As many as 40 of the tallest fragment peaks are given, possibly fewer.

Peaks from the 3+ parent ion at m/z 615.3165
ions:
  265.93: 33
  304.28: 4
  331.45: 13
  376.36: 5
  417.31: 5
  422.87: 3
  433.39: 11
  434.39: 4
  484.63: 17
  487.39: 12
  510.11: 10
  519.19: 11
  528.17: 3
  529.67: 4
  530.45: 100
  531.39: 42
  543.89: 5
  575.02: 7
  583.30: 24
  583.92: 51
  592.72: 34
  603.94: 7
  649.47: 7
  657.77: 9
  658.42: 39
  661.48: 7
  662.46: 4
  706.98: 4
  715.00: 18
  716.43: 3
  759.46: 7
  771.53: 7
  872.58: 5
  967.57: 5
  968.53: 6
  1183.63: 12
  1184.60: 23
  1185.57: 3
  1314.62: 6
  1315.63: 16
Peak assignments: 376.36 y1 | 433.39 y2 | 530.45 y3 | 265.93 y3(2+) | 661.48 y4 | 331.45 y4(2+) | 967.57 b6 | 484.63 b6(2+) | 1183.63 b8 | 592.72 b8(2+) | 1314.62 b9 | 657.77 b9(2+) | 583.30 b8-18(2+) | 519.19 b7-18(2+) or b7-17(2+) | 434.39 y2 iso1 | 531.39 y3 iso1 | 662.46 y4 iso1
Top candidate: (+229.16)-LMYDNTSEMPGK(+229.16)
Confidence in the match: 0.99
Mods: a TMT 6/10/11-plex tag on the N-terminus and a TMT 6/10/11-plex tag on K12
Elemental formula: C74[13C]8H132N16[15N]2O25S2
Calculated mass: 1842.9262 Da
Matched intensity: 57%
Cleavages seen: 5 of 11
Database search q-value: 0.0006
Protein: E3 ubiquitin-protein ligase UBR1 (UBR1, Q8IWV7)
Position in protein: 1050-1061
Species: Homo sapiens
Residues whose order the peaks leave open: L1-T6, S7-E8

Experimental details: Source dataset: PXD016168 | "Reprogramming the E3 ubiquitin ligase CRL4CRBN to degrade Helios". The sample was obtained from Homo sapiens. The sample: run type: fraction series; strain: Jurkat; material: cells; health: T-cell acute lymphoblastic leukemia cell line; time: 4 hours; tmt channels: vehicle (DMSO) x3, ALV1 1 µM, ALV2 1 µM; fraction: 22. Proteins were cut into peptides with trypsin. The measurements used Orbitrap Fusion Lumos as the mass spectrometer and CID for fragmentation. Fragment tolerance: 0.5 m/z.